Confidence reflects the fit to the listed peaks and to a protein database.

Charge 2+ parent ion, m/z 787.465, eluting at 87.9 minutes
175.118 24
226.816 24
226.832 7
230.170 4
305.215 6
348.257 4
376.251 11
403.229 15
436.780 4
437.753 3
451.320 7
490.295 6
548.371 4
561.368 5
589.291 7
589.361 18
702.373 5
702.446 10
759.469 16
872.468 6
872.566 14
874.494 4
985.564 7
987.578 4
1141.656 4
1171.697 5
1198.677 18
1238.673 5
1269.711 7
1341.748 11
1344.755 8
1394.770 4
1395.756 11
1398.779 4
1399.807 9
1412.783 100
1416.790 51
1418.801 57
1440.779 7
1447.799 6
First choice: [TMTpro]-AGGVIGILGELDR
Assignment confidence: 65%
Alternative assignments: [TMTpro]-AGGVLGILGELDR (prob. 35%)
Annotated peaks (best match):
175.118 24 y(1)
226.816 24 ?
226.832 7 ?
230.170 4 ?
305.215 6 tag ion
348.257 4 a(1)
376.251 11 b(1)
403.229 15 y(3)
436.780 4 ?
437.753 3 ?
451.320 7 ?
490.295 6 b(3)
548.371 4 ?
561.368 5 a(4)
589.291 7 y(5)
589.361 18 b(4)
702.373 5 y(6)
702.446 10 b(5)
759.469 16 b(6)
872.468 6 ?
872.566 14 ?
874.494 4 ?
985.564 7 y(9)
987.578 4 ?
1141.656 4 y(11)
1171.697 5 b(10)
1198.677 18 y(12)
1238.673 5 ?
1269.711 7 ?
1341.748 11 ?
1344.755 8 ?
1394.770 4 ?
1395.756 11 ?
1398.779 4 ?
1399.807 9 b(12)
1412.783 100 ?
1416.790 51 ?
1418.801 57 ?
1440.779 7 ?
1447.799 6 ?

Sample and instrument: The proteins had been digested by trypsin. Recorded on Orbitrap Fusion Lumos.